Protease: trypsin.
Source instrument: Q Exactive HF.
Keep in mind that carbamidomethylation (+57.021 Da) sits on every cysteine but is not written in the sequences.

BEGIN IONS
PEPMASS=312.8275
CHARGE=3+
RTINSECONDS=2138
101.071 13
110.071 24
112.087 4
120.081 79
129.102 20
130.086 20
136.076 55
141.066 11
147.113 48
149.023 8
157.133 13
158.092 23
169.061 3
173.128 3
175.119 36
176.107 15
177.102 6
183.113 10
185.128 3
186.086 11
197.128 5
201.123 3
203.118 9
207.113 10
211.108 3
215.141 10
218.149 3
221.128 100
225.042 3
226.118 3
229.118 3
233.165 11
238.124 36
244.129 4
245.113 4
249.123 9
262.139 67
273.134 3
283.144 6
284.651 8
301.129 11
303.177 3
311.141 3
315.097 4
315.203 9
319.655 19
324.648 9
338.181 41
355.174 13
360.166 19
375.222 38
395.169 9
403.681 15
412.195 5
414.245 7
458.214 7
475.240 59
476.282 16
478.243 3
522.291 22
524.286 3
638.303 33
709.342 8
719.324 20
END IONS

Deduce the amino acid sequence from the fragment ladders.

The neutral mass is 935.461 Da for the 3+ precursor at m/z 312.8275.

y ladder from the C-terminus, baseline water + proton = 19.018:
y1 175.119: +156.101 = R
y2 338.181: +163.062 = Y
y3 475.240: +137.059 = H
y4 638.303: +163.063 = Y
y5 709.342: +71.039 = A
Gap from the last y ion to MH+: 227.13 = a gap that fits A + R, or L/I + N, or Q + V (order open)

These singly charged ions give only part of the sequence: [gap 227.13]AYHYR.

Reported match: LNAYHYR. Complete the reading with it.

- LN: calculated 227.127, observed 227.13
Whole peptide: calculated 935.461 Da, measured 935.461.

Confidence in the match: 0.99
Fragment assignments: y3 = 475.24, imm. Y = 136.08, y2 = 338.18, y3^2 = 238.12, y1 = 175.12, y4 = 638.30, imm. H = 110.07, y1-NH3 = 158.09, y4^2 = 319.66, y6-NH3^2 = 403.68, y5^2 = 355.17, y5 = 709.34, y3-NH3 = 458.21, y6^2 = 412.20, imm. R-NH3 = 112.09, b2-NH3 = 211.11, y4-NH3^2 = 311.14